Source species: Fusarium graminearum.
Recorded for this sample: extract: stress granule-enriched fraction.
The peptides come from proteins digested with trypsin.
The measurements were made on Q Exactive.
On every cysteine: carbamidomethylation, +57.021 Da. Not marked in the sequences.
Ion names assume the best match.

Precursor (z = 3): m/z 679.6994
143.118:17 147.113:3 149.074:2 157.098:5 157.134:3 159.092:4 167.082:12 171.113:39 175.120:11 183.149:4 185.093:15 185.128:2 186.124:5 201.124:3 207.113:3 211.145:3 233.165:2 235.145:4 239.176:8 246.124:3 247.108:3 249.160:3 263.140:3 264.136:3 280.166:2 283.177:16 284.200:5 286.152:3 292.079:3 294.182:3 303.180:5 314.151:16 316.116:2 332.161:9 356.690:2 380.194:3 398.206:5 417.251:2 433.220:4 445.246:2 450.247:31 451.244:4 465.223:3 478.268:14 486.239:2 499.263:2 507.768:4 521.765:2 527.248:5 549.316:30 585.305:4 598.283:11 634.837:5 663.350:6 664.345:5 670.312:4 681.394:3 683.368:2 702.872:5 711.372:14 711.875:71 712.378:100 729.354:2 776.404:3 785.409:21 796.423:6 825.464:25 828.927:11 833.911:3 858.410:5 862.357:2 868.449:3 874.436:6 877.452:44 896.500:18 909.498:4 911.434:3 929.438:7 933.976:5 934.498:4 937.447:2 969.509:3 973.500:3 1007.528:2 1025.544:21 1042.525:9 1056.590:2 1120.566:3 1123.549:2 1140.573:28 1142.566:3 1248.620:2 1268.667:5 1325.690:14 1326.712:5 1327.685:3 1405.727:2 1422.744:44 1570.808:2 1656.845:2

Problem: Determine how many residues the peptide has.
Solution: 18 residues in total.

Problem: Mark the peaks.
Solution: y1 +R (175.120), y2 +Q (303.180), y3 +F (450.247), y4 +V (549.316), y5 +Y (712.378), y5++ (356.690), y6 +L (825.464), y7 +A (896.500), y8 +E (1025.544), y9 +D (1140.573), y10 +K (1268.667), y10++ (634.837), y12 +PG (1422.744), y12++ (711.875), y13++ +F (785.409), y14 +S (1656.845), y14++ (828.927), y15++ +P (877.452), y15+++ (585.305), y17++ +AL (969.509), b2 +VA (171.113), b3 +L (284.200), y2-NH3 (286.152), y3-NH3 (433.220), y8-H2O (1007.528), y9-NH3 (1123.549), y12-NH3 (1405.727), y12-H2O++ (702.872), y13-H2O++ (776.404), y15-H2O++ (868.449), b15-NH3 (1570.808), a2 (143.118), int PS-CO (157.098), int AL-CO (157.134), int PS-H2O (167.082), int LP-CO (183.149), int PS (185.093), int AL (185.128), int GK (186.124), int LP (211.145), int YV-CO (235.145), int YV (263.140), int PGK (283.177), int PSF-H2O (314.151), int DEA (316.116), int PSF (332.161), int PGKD (398.206), int LPSF (445.246), int PSFPG (486.239), int PGKDE (527.248), int PGKDEA (598.283)

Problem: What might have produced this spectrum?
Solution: VALPSFPGKDEALYVFQR
Posterior probability: 99%